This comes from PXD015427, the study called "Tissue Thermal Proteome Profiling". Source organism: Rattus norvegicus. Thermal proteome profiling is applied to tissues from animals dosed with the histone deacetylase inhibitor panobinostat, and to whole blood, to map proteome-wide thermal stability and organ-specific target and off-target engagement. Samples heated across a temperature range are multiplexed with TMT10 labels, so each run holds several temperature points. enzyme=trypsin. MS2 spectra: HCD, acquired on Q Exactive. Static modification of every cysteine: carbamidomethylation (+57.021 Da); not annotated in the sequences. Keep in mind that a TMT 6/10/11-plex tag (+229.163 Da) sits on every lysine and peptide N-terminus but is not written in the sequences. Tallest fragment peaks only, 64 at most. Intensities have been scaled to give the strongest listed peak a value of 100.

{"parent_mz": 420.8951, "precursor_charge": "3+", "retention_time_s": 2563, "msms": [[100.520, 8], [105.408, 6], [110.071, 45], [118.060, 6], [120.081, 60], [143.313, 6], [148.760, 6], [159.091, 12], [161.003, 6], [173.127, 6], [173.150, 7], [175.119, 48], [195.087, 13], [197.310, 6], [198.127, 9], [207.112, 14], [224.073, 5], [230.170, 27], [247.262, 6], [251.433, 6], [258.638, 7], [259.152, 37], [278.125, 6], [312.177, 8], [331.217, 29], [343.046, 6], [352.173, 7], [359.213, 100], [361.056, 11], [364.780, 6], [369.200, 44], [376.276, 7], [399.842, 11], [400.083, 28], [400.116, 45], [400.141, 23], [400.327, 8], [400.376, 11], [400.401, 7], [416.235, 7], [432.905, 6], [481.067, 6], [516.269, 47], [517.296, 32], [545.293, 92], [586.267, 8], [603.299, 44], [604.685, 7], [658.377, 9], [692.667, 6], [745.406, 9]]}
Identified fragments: imm. H at 110.071 | imm. F at 120.081 | imm. W at 159.091 | y1 at 175.119 | int. GH at 195.087 | cleaved tag at 230.170 | y4(2+) at 258.638 | y2 at 312.177 | a1 at 331.217 | y3-NH3 at 352.173 | b1 at 359.213 | y3 at 369.200 | y4 at 516.269 | a2 at 517.296 | b2 at 545.293 | y5 at 603.299 | b3 at 658.377 | b4 at 745.406
ID: EWISFGHR
Match probability: 65%
Also possible: EWLSFGHR 35%
Measured neutral mass: 1259.663 Da